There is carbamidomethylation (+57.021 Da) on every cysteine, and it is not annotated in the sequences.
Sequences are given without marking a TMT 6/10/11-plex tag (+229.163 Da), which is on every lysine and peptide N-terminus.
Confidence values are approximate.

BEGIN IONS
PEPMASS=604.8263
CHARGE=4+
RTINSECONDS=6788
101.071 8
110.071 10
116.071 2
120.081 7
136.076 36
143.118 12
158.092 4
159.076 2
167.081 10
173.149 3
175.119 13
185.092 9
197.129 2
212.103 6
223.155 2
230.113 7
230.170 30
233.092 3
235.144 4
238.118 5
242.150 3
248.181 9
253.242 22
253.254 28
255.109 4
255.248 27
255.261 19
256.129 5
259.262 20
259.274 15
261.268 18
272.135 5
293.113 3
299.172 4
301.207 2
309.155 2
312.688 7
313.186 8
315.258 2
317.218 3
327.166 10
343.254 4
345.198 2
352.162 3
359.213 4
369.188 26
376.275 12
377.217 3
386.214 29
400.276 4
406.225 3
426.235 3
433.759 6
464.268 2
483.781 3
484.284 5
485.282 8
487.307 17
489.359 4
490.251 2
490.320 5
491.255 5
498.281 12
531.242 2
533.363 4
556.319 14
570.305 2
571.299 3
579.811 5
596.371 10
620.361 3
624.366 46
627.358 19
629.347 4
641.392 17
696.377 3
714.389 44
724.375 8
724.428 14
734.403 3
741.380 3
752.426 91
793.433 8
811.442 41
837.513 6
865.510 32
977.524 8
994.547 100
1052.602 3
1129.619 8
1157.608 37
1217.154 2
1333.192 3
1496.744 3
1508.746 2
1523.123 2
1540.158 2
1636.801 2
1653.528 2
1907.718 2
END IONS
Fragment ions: 175.119 = y1, 386.214 = y3, 485.282 = y4, 556.319 = y5, 627.358 = y6, 714.389 = y7, 811.442 = y8, 406.225 = y8^2, 301.207 = b1, 400.276 = b2, 487.307 = b3, 624.366 = b4, 312.688 = b4^2, 752.426 = b5, 865.510 = b6, 994.547 = b7, 1157.608 = b8, 158.092 = y1-NH3, 272.135 = y2-NH3, 369.188 = y3-NH3, 696.377 = y7-H2O, 793.433 = y8-H2O, 977.524 = b7-NH3, 570.305 = b8-H2O^2, 596.371 = a4, 724.428 = a5, 837.513 = a6, 1129.619 = a8, 159.076 = internal SA, 167.081 = internal PS-H2O, 185.092 = internal PS, 197.129 = internal VP, 212.103 = internal PN, 230.113 = internal SAA, 238.118 = internal PSA-H2O, 242.150 = internal QL, 256.129 = internal PSA, 293.113 = internal EY, 327.166 = internal PSAA, 426.235 = internal PSAAV, 101.071 = imm(Q), 110.071 = imm(H), 136.076 = imm(Y), 230.170 = whole tag
First choice: AVSHQLEYVYSVPSAAVPNR 99%
Chemical formula: C106[13C]4H171N28[15N]O32
Explained intensity: 67%
Backbone bonds with an ion: 15 of 19
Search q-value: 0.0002
Measured neutral mass: 2415.276 Da

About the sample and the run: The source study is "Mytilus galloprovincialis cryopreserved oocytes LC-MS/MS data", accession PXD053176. The sample derives from Mytilus galloprovincialis. Experimental condition: material: oocytes; multiplexed conditions: seawater control, DMSO 1.5 M, ethylene glycol 1.5 M, each cryoprotectant with flash freezing or monitored slow freezing; fraction: 5. The proteins had been digested by trypsin. Acquisition was done on LTQ Orbitrap Elite.